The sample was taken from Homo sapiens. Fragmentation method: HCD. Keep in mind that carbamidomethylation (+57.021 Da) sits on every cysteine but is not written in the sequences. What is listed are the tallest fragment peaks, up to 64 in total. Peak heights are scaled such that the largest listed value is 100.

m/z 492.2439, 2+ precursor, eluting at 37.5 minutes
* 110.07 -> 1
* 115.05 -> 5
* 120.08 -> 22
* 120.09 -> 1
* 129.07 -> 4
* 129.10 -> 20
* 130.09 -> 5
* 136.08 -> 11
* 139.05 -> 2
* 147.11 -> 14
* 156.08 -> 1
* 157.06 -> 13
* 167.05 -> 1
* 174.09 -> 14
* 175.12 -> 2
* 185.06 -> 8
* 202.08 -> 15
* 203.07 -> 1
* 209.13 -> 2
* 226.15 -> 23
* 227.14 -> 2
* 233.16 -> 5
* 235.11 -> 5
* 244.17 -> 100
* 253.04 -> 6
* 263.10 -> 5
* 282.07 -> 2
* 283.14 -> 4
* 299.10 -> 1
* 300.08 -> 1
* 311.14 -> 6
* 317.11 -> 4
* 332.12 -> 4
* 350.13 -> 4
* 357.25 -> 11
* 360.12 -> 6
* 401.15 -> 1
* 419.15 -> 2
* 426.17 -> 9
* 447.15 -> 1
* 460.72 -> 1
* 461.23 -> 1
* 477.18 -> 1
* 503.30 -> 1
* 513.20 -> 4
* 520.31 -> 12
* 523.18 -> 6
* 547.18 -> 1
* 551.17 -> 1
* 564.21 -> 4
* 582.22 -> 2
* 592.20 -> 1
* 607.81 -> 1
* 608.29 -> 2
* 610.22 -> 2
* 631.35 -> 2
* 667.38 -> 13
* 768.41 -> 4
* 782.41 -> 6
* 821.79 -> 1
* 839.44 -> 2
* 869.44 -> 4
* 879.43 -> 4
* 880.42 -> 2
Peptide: NSDFYIPK
P(correct): 0.99
Modified residues: none
Molecular formula: C46H66N10O14
Protein: Low affinity immunoglobulin gamma Fc region receptor III-A (FCGR3A, P08637)
Protein positions: 154-161
Organism: Homo sapiens
Residues whose order the peaks leave open: none
Peaks accounted for:
y1 147.11
y2 244.17
y3 357.25
y4 520.31
y5 667.38
y6 782.41
y7 869.44
b2 202.08
b3 317.11
y1-H2O 129.10
y1-NH3 130.09
y2-H2O 226.15
y2-NH3 227.14
b2-NH3 185.06
b3-H2O 299.10
b3-NH3 300.08
b4-NH3 447.15
b5-NH3 610.22
a2 174.09
internal SD 203.07
internal DF-CO 235.11
internal DF 263.10
internal FY-CO 283.14
internal FY 311.14
internal SDF-H2O 332.12
internal SDF 350.13
internal DFY 426.17
internal SDFY 513.20
immonium F 120.08
immonium Y 136.08